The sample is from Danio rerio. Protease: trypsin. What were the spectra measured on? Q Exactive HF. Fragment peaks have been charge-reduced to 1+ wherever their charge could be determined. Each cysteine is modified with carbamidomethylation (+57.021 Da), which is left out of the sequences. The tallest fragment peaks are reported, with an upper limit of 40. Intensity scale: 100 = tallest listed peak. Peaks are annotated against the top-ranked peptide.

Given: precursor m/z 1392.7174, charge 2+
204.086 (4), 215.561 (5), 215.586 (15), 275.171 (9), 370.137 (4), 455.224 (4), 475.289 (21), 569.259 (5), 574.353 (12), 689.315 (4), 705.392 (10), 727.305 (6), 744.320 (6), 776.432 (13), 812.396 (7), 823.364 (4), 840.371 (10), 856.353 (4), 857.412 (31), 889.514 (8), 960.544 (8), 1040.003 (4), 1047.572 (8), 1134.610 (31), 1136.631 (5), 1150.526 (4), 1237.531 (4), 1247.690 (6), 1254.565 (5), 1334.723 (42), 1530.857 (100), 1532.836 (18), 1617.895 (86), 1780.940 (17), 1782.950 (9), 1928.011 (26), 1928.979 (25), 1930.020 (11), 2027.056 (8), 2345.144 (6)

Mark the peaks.
y16: 1530.857
y17: 1617.895
y14: 1334.723
y12: 1134.610
b10: 857.412
y19: 1928.011
y5: 475.289
y18: 1780.940
y8: 776.432
y6: 574.353
y7: 705.392
b10-NH3: 840.371
y3: 275.171
y20: 2027.056
y10: 960.544
y11: 1047.572
y9: 889.514
y13: 1247.690
b7-H2O: 569.259
b13: 1254.565
b13-NH3: 1237.531
b12-NH3: 1150.526

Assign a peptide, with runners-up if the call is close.
ISGGNASGNVFYSPVSISSALAMVSLGAK (99%)

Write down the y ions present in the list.
y3, y5, y6, y7, y8, y9, y10, y11, y12, y13, y14, y16, y17, y18, y19 and y20.

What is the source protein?
Serpin B6 (zgc:173729, A7MCE3), residues 19 to 47; the same sequence is also encoded elsewhere (other genes: 3).

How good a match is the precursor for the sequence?
Theoretical m/z 1392.7155; mass error +1.4 ppm.

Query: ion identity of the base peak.
Peak m/z 1530.857 -> y16: the last 16 residues (PVSISSALAMVSLGAK), charge 1+.